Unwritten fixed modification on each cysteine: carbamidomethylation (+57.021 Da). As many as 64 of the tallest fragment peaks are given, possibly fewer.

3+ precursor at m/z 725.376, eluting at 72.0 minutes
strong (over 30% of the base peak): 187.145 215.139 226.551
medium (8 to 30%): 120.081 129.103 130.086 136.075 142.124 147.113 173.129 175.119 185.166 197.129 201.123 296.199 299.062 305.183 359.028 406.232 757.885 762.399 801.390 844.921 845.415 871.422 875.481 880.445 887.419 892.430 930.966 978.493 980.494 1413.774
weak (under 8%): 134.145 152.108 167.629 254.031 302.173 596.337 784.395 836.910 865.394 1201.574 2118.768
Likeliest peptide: LTVTASSTTSGTAVIENLTTGK with a sodium ion in place of a proton (+21.982 Da) (unlocalised), 40%; alternatively none of these, 60%
Matched peaks:
- 129.103: y1-H2O
- 130.086: y1-NH3
- 147.113: y1
- 173.129: internal-TV-CO
- 187.145: a2
- 197.129: b2-H2O
- 201.123: internal-TV
- 215.139: b2
- 296.199: b3-H2O
- 302.173: internal-TVT
- 305.183: y3
- 406.232: y4
- 757.885: y15 2+
- 784.395: y7
- 801.390: y16 2+
- 844.921: y17 2+
- 845.415: y17 2+ 13C
- 871.422: y18-H2O 2+
- 880.445: y18 2+
- 930.966: y19 2+
- 980.494: y20 2+

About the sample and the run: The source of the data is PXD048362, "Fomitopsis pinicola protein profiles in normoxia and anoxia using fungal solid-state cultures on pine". organism=Fomitopsis pinicola. The digest was prepared with trypsin. These spectra were measured on Orbitrap Exploris 480.